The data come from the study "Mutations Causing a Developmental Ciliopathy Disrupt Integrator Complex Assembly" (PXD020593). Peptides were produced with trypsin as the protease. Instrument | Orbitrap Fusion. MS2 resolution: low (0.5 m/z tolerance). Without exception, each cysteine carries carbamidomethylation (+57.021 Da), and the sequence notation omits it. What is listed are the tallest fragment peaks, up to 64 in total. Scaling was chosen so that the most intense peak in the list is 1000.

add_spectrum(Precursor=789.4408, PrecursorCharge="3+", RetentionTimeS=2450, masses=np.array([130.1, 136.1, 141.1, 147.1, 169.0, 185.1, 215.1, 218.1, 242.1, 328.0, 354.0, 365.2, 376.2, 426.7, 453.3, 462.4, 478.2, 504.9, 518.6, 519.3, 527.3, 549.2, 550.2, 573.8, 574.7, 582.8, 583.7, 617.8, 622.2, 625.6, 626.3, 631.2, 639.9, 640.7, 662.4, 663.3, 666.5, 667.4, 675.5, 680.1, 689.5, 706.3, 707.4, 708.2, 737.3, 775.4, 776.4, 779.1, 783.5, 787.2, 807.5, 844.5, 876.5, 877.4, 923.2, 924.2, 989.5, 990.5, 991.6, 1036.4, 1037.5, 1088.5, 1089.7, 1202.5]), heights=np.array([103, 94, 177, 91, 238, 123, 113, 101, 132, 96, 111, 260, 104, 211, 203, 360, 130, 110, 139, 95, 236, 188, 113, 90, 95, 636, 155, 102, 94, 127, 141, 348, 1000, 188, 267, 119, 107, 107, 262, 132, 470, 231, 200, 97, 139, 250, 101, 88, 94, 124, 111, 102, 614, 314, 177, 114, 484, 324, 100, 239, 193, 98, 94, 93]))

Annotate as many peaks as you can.
147.1 y1 +K, 218.1 y2 +A, 365.2 y3 +F, 478.2 y4 +L, 549.2 y5 +A, 662.4 y6 +L, 775.4 y7 +L, 876.5 y8 +T, 989.5 y9 +L, 1088.5 y10 +V, 169.0 b2 +PA, 376.2 b7²⁺, 426.7 b8²⁺ +T, 923.2 b9 +A, 462.4 b9²⁺, 1036.4 b10 +L, 518.6 b10²⁺, 582.8 b11²⁺ +Q, 639.9 b12²⁺ +N, 689.5 b13²⁺ +V, 573.8 b11-H2O²⁺, 631.2 b12-H2O²⁺ or b12-NH3²⁺, 783.5 parent-H2O³⁺, 663.3 y6 M+1, 776.4 y7 M+1, 877.4 y8 M+1, 924.2 b9 M+1, 990.5 y9 M+1, 1037.5 b10 M+1

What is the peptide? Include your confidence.
1) PASQTEHTALQNVLTLLALFAK	99%

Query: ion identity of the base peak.
At m/z 639.9 the ion is b12²⁺, which denotes the first 12 residues (PASQTEHTALQN), charge 2+.